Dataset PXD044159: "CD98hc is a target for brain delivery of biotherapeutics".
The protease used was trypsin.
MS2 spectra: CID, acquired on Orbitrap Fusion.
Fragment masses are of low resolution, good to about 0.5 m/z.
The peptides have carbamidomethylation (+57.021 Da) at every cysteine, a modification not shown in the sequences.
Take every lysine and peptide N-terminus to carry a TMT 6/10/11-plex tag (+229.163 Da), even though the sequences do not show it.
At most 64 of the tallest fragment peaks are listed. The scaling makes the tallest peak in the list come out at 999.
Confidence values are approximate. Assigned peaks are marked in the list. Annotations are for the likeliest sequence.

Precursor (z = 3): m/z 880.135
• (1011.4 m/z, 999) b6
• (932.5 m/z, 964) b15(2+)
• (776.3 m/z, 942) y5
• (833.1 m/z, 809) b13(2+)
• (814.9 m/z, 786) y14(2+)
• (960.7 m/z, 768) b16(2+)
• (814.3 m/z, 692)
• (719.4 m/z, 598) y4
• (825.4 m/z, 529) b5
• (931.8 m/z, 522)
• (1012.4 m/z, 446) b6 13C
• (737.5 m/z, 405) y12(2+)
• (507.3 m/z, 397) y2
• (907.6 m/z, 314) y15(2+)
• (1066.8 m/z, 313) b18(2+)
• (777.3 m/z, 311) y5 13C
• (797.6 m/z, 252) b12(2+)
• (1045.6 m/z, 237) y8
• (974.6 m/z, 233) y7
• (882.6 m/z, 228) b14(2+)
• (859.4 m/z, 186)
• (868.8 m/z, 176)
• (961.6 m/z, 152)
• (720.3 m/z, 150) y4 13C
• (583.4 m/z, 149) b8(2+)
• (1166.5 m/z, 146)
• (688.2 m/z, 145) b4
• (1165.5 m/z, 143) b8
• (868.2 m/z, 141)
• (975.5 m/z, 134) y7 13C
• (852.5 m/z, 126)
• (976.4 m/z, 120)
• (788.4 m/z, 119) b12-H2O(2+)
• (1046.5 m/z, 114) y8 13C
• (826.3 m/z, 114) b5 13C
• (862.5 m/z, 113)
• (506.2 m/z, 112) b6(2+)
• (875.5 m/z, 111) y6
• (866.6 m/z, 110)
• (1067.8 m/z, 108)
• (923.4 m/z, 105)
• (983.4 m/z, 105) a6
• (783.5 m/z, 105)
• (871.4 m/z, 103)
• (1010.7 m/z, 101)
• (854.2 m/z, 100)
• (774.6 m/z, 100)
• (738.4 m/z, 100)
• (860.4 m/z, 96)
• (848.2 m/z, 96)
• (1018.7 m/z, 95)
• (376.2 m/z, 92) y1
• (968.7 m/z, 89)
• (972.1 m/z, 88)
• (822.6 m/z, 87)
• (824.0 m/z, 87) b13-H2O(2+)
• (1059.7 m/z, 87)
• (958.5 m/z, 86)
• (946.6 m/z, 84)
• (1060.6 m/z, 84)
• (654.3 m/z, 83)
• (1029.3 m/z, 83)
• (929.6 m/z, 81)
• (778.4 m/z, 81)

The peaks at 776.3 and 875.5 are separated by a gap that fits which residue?
The residue matching the gap of 99.2 is valine (V), residue mass 99.1.

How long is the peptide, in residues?
20 residues.

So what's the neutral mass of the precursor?
2637.383 Da [(m/z − 1.00728) × 3].

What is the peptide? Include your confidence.
1. IETDHWPGPPSFAVVGPDMK | 90%

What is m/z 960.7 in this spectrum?
Peak at m/z 960.7, assigned b16(2+): the first 16 residues (IETDHWPGPPSFAVVG), charge 2+.

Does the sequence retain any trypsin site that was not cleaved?
Count: 0.

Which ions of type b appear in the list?
b4, b5, b6, b8, b12, b13, b14, b15, b16 and b18.

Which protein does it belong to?
Actin-binding LIM protein 1 (ABLIM1, O14639), residues 564 to 583.